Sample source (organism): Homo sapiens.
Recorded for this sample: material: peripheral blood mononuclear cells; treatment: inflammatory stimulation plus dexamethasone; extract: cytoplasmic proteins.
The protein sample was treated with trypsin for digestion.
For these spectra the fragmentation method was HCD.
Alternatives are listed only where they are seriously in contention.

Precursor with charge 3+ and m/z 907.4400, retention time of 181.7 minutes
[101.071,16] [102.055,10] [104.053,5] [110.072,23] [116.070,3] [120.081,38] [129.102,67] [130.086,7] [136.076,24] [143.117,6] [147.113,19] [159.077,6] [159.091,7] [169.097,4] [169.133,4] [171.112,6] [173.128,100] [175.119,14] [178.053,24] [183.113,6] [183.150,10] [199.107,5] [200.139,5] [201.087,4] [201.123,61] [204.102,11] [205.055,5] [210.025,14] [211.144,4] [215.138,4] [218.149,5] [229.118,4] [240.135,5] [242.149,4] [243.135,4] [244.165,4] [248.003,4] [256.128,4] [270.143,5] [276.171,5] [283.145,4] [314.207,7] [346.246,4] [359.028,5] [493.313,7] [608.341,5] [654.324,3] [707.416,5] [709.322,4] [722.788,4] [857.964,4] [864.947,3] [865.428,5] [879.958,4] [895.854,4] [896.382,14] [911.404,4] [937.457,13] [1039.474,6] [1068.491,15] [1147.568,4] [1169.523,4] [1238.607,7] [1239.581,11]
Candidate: TVLSANADHMAQIEGLMDDVDFKAK isolated at M+1
How sure: probable
Modified residues: none | Calculated mass: 2718.2993 Da | Explained intensity: 67% | Backbone bonds with an ion: 12 of 24 | Protein: Hypoxia up-regulated protein 1 (HYOU1, Q9Y4L1) | Observed mass: 2719.298 Da (M+1 peak) | Stretches of unproven order: T1-V2, S4-Q12, I13-E14, G15-L16
Peaks accounted for:
173.13 a2
129.10 y1-H2O
201.12 b2
120.08 imm F
110.07 imm H
147.11 y1
101.07 imm Q
1068.49 y9
937.46 y8
1239.58 b12
102.06 imm E
314.21 b3
130.09 y1-NH3
493.31 y4
1238.61 y11
143.12 internal-GL-CO
183.11 b2-H2O
159.08 internal-SA
171.11 internal-GL
707.42 y6
276.17 internal-FK
200.14 y2-H2O
218.15 y2
104.05 imm M
608.34 y5
215.14 internal-IE-CO
242.15 internal-QI
243.14 internal-IE
346.25 y3